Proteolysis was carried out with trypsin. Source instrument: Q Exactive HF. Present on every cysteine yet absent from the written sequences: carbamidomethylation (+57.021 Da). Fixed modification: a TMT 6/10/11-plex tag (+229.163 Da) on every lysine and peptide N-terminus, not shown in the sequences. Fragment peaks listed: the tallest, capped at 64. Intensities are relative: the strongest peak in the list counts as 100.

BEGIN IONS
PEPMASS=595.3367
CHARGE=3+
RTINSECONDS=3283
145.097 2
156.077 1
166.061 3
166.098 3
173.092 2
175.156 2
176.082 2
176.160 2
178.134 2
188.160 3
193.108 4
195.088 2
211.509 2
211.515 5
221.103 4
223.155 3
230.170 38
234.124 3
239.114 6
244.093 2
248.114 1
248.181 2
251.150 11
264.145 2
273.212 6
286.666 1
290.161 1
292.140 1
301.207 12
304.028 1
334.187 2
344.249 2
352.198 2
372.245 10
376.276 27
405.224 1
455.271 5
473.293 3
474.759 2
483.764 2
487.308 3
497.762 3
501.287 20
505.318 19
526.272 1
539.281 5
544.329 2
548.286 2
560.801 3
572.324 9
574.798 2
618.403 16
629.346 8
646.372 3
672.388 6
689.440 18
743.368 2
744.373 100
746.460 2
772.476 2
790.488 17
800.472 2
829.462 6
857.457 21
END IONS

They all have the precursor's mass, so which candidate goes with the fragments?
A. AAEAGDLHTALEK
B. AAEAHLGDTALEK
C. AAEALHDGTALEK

Option A: AAEAGDLHTALEK.

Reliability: very strong
Labelled peaks: 376.276 is y1+, 505.318 is y2+, 618.403 is y3+, 689.440 is y4+, 790.488 is y5+, 301.207 is b1+, 372.245 is b2+, 501.287 is b3+, 572.324 is b4+, 629.346 is b5+, 744.373 is b6+, 857.457 is b7+, 497.762 is b8++, 548.286 is b9++, 487.308 is y2-H2O+, 772.476 is y5-H2O+, 455.271 is y6-H2O++, 539.281 is b9-H2O++, 574.798 is b10-H2O++, 273.212 is a1+, 344.249 is a2+, 473.293 is a3+, 544.329 is a4+, 829.462 is a7+, 145.097 is internal TA-CO, 173.092 is internal TA, 221.103 is internal HT-H2O, 223.155 is internal LH-CO, 239.114 is internal HT, 244.093 is internal AGD, 251.150 is internal LH, 334.187 is internal LHT-H2O, 352.198 is internal LHT, 230.170 is intact tag